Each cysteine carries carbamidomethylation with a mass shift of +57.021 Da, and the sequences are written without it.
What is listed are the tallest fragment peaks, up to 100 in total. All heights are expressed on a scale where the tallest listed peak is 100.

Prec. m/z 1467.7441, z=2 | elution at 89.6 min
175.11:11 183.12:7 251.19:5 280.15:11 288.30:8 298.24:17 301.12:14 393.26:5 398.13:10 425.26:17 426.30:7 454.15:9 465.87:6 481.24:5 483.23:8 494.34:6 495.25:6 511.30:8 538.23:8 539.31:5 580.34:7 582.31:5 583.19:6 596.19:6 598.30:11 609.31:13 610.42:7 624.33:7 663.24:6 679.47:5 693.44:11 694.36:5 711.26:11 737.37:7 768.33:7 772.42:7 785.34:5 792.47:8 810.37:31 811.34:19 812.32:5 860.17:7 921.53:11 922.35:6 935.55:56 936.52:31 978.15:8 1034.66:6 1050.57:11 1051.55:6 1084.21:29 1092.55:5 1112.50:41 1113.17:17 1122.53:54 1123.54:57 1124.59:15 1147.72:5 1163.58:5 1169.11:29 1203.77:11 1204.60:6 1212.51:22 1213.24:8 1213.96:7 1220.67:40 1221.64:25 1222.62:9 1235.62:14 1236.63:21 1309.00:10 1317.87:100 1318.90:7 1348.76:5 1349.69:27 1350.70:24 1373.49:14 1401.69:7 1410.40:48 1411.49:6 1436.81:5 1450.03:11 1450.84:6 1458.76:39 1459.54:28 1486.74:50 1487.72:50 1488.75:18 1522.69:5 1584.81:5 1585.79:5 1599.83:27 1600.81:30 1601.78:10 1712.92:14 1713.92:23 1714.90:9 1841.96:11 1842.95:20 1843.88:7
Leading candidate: DGQPLSLGPN[Deamidated]IEIIHEGLDYYALHIR
Conf.: 0.55
Observed mass: 2933.474 Da
Annotation: 175.11 is y1, 288.30 is y2, 301.12 is b3, 398.13 is b4, 425.26 is y3, 483.23 is a5, 494.34 is b5-NH3, 511.30 is b5, 538.23 is y4, 580.34 is b6-H2O, 598.30 is b6, 609.31 is y5, 693.44 is b7-H2O, 711.26 is b7, 768.33 is b8, 772.42 is y6, 921.53 is y15(2+), 935.55 is y7, 936.52 is y7 M+1, 978.15 is y16(2+), 1050.57 is y8, 1051.55 is y8 M+1, 1084.21 is y18(2+), 1112.50 is y19(2+), 1163.58 is y9, 1169.11 is y20(2+), 1220.67 is y10, 1221.64 is y10 M+1, 1222.62 is b12, 1317.87 is y23(2+), 1349.69 is y11, 1350.70 is y11 M+1, 1410.40 is y25(2+), 1458.76 is precursor-H2O(2+), 1486.74 is y12, 1487.72 is y12 M+1, 1585.79 is b15, 1599.83 is y13, 1600.81 is y13 M+1, 1712.92 is y14, 1714.90 is b16, 1841.96 is y15

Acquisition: Sample organism: Homo sapiens. Experimental condition: material: skeletal muscle biopsy; clinical group: healthy (no neuromuscular disorder); extract: whole tissue protein lysate, tryptic digest. Proteolysis was carried out with trypsin. Recorded with HCD fragmentation (instrument: Orbitrap Fusion Lumos). Fragments were measured at unit resolution, so match them within 0.5 m/z.